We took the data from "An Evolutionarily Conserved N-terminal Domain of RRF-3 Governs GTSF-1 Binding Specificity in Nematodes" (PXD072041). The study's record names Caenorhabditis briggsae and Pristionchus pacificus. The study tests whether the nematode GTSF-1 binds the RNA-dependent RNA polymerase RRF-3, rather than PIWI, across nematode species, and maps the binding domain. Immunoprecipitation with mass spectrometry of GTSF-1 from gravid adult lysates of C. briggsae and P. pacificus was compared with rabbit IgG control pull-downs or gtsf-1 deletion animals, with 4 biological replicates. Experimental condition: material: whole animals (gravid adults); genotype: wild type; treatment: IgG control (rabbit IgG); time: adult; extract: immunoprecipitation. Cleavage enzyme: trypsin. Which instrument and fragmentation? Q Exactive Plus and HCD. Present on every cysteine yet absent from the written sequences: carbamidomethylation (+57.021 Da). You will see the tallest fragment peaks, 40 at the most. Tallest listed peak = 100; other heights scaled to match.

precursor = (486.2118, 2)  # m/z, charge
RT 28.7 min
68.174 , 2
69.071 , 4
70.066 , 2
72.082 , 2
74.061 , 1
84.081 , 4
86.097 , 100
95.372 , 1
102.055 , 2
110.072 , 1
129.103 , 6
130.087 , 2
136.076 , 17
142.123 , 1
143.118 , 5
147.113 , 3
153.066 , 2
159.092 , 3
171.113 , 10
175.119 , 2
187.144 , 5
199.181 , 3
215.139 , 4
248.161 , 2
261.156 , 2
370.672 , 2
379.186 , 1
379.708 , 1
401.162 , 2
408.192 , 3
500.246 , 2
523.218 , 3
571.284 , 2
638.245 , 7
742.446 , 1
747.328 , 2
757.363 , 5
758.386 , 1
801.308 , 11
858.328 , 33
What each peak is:
y1 147.113
y2 248.161
y3 408.192
y4 523.218
y5 638.245
y6 801.308
y6 2+ 401.162
y7 858.328
b2 171.113
y1-H2O 129.103
y1-NH3 130.087
a2 143.118
imm(T) 74.061
imm(K-NH3) 84.081
imm(L/I) 86.097
imm(Y) 136.076
Putative peptide: IGYDDCTK [very strong]
Error: +2.5 ppm | Matched intensity: 80% | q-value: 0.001 | Organism: Pristionchus pacificus | Order not shown by the fragments: none